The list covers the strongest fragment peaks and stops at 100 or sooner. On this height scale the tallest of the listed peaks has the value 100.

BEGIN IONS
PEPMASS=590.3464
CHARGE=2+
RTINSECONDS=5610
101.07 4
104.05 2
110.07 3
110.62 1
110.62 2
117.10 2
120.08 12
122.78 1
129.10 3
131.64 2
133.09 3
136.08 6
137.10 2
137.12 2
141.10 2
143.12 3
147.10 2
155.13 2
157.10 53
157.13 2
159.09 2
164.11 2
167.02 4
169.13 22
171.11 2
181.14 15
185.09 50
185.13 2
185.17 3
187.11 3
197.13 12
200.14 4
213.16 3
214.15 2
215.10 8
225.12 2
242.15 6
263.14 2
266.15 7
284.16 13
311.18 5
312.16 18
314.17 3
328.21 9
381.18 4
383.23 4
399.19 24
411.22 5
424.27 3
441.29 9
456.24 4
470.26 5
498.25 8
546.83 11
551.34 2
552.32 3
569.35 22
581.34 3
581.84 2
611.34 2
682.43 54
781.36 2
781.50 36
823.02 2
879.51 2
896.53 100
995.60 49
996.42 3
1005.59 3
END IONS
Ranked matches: {"SPVDVLQIFR[Label:13C(6)]": "99%"}
PTMs: a heavy SILAC label on R10
Formula: C48[13C]6H88N14O15
Precursor mass error: +2.3 ppm
Intensity explained: 90%
Cleavages seen: 9 of 9
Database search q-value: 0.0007
Species: Homo sapiens
Order taken from the database: none
Peaks accounted for: 896.53 is y7 | 682.43 is y5 | 157.10 is a2 | 185.09 is b2 | 995.60 is y8 | 781.50 is y6 | 399.19 is b4 | 569.35 is y4 | 169.13 is internal PV-CO | 312.16 is internal PVD | 181.14 is y1 | 284.16 is b3 | 197.13 is internal PV | 120.08 is F immonium | 546.83 is y9^2 | 441.29 is y3 | 328.21 is y2 | 215.10 is internal VD | 498.25 is b5 | 266.15 is b3-H2O | 242.15 is internal LQ | 470.26 is a5 | 411.22 is internal PVDV | 311.18 is y2-NH3 | 456.24 is internal DVLQ | 101.07 is Q immonium | 381.18 is b4-H2O | 185.17 is internal VL-CO | 424.27 is y3-NH3 | 314.17 is internal VDV | 581.34 is precursor-H2O^2 | 187.11 is internal VD-CO | 213.16 is internal VL | 552.32 is y4-NH3 | 164.11 is y1-NH3 | 879.51 is y7-NH3 | 551.34 is y4-H2O | 581.84 is precursor-NH3^2 | 611.34 is b6 | 214.15 is internal LQ-CO

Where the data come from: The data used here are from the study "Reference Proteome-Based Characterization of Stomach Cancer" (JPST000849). This one is from Homo sapiens. Recorded for this sample: strain: SNU-1; material: cells; health: stomach cancer; fraction: fraction 7. The protease used was trypsin. Mass spectrometer: Q Exactive. Fragmentation method: HCD.